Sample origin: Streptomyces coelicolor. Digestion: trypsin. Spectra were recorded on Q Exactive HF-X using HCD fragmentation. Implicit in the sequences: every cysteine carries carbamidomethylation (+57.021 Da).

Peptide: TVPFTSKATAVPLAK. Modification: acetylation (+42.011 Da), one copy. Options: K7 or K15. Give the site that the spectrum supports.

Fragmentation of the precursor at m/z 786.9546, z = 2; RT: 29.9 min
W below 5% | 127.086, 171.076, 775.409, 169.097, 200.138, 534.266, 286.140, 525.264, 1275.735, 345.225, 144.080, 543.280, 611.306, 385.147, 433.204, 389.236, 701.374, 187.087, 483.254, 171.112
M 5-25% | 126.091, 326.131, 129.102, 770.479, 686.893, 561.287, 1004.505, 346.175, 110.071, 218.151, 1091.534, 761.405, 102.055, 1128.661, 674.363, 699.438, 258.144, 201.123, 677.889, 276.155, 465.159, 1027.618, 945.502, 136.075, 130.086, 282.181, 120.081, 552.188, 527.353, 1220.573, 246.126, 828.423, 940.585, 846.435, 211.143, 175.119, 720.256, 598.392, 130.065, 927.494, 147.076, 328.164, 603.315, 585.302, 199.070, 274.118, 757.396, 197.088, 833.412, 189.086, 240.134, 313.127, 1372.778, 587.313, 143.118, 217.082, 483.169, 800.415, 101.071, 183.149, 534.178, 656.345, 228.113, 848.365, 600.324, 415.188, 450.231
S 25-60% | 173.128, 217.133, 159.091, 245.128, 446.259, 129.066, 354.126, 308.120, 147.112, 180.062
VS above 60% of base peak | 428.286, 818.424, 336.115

The modification lies on K7, hence TVPFTSK[Acetyl]ATAVPLAK. y1 at 147.112, y4 at 428.286 and y8 at 770.479: consistent with K7, not with K15.

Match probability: 0.99
Ion assignments: 428.29 y4, 173.13 a2, 147.11 y1, 126.09 imm K(ac)-NH3, 129.10 y1-H2O, 770.48 y8, 686.89 y13 2+, 346.18 int PFT, 218.15 y2, 1128.66 y11, 699.44 y7, 201.12 b2, 677.89 y13-H2O 2+, 1027.62 y10, 130.09 y1-NH3, 282.18 int PLA, 120.08 imm F, 527.35 y5, 940.59 y9, 598.39 y6, 328.16 int PFT-H2O, 603.32 int PFTSK[Acetyl], 1372.78 y13, 143.12 imm K(ac), 200.14 y2-H2O, 1275.74 y12